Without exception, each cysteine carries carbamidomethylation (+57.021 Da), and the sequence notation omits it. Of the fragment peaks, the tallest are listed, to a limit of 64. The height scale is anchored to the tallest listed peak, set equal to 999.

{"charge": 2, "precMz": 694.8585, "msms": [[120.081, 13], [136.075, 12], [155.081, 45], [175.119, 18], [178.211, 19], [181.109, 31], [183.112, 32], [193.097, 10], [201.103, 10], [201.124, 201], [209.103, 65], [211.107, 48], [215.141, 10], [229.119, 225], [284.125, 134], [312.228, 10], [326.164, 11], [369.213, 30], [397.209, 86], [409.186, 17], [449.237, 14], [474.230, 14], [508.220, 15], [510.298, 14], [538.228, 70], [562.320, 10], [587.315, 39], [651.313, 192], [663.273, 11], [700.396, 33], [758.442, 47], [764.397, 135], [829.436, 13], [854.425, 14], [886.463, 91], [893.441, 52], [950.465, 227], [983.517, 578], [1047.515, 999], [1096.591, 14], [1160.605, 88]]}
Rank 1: EVLPGEIIEM[Oxidation]SR
Estimated confidence: near certain
Elemental formula: C59H101N15O21S; Calculated mass: 1387.7017 Da; Mass error: +0.5 ppm; Share of listed intensity explained: 89%; Cleavages seen: 9 of 11; Neutral mass: 1387.702 Da; Residues the ladder does not order: E1-V2, M10-S11
Peaks accounted for: int(PG) = 155.081, y1 = 175.119, a2 = 201.124, b2-H2O = 211.107, b2 = 229.119, int(PGE) = 284.125, int(LPGE) = 397.209, y3 = 409.186, y4-CH4SO = 474.230, y4 = 538.228, y5-CH4SO = 587.315, y5 = 651.313, y6-CH4SO = 700.396, y6 = 764.397, y7-CH4SO = 829.436, y8-CH4SO = 886.463, y7 = 893.441, y8 = 950.465, y9-CH4SO = 983.517, y9 = 1047.515, y10 = 1160.605

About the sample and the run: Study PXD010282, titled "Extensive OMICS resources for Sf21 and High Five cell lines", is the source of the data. Organisms in this study: Spodoptera frugiperda and Trichoplusia ni. Sample conditions: strain: High Five; material: cells; extract: tryptic peptides, high pH reversed-phase prefractionated; method: MaxQuant Andromeda peak list, HCD FTMS. The peptides result from digestion with trypsin. Multiply charged fragments may be listed at their singly charged m/z, since the data were charge-deconvoluted.